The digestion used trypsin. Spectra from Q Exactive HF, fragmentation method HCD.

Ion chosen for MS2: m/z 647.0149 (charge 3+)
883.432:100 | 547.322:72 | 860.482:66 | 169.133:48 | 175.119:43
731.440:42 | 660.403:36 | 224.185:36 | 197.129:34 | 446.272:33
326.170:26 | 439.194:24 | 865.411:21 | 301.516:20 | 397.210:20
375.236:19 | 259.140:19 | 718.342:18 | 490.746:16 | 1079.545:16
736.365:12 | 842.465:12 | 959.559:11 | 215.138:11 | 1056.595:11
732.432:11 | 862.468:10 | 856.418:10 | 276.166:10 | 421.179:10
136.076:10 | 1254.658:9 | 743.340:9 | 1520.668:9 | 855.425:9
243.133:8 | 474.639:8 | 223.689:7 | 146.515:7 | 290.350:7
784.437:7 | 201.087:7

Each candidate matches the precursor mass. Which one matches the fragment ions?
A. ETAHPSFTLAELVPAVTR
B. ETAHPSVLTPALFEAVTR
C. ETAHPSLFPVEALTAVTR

C, peptide ETAHPSLFPVEALTAVTR.

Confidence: confident, 99%
Fragment matches:
169.133,int PV-CO
175.119,y(1)
197.129,int PV
201.087,int EA
215.138,int LT
259.140,y(2)-NH3
276.166,y(2)
326.170,int PVE
375.236,y(3)
397.210,int PVEA
421.179,b(4)-H2O
439.194,b(4)
446.272,y(4)
490.746,b(9)^2+
547.322,y(5)
660.403,y(6)
718.342,b(7)-H2O
731.440,y(7)
736.365,b(7)
842.465,y(8)-H2O
860.482,y(8)
865.411,b(8)-H2O
883.432,b(8)
959.559,y(9)
1056.595,y(10)
1079.545,b(10)